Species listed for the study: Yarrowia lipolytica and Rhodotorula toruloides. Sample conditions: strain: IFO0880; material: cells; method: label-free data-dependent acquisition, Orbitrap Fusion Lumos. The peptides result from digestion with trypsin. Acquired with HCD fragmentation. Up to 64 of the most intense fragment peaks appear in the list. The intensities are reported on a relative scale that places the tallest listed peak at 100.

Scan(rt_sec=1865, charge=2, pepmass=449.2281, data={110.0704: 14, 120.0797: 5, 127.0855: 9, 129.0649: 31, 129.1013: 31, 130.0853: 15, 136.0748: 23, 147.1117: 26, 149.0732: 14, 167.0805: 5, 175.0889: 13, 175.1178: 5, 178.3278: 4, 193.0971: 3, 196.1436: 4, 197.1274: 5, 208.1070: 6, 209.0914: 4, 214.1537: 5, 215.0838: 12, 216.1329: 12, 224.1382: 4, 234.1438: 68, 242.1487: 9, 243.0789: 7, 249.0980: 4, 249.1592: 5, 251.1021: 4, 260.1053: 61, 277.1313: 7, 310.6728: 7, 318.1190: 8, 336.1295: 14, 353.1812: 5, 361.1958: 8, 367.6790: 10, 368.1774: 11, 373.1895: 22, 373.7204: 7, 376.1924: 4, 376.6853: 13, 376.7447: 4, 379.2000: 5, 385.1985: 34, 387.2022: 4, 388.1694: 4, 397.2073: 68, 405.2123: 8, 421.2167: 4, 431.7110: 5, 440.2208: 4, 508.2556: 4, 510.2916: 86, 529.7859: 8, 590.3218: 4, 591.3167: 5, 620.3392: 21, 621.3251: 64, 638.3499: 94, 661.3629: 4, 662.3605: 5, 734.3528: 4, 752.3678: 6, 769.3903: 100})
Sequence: GAMQLYSK
Certainty: 99%
Other candidates: none close
PTMs: none; Theoretical neutral mass: 896.4426 Da; Error: -1.0 ppm; Explained intensity: 77%; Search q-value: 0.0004; Order taken from the database: G1-A2
Ion assignments:
| m/z | ion |
|---|---|
| 769.3903 | y6 |
| 638.3499 | y5 |
| 510.2916 | y4 |
| 234.1438 | y2 |
| 397.2073 | y3 |
| 621.3251 | y5-NH3 |
| 260.1053 | b3 |
| 385.1985 | y6^2+ |
| 129.0649 | b2 |
| 129.1013 | y1-H2O |
| 147.1117 | y1 |
| 136.0748 | Imm-Y |
| 373.1895 | internal-MQL |
| 620.3392 | y5-H2O |
| 130.0853 | y1-NH3 |
| 376.6853 | y6-NH3^2+ |
| 216.1329 | y2-H2O |
| 242.1487 | internal-QL |
| 405.2123 | internal-QLY |
| 310.6728 | y5-H2O^2+ |
| 752.3678 | y6-NH3 |
| 379.2000 | y3-H2O |
| 214.1537 | internal-QL-CO |
| 440.2208 | prec-H2O^2+ |
| 376.1924 | y6-H2O^2+ |
| 251.1021 | internal-YS |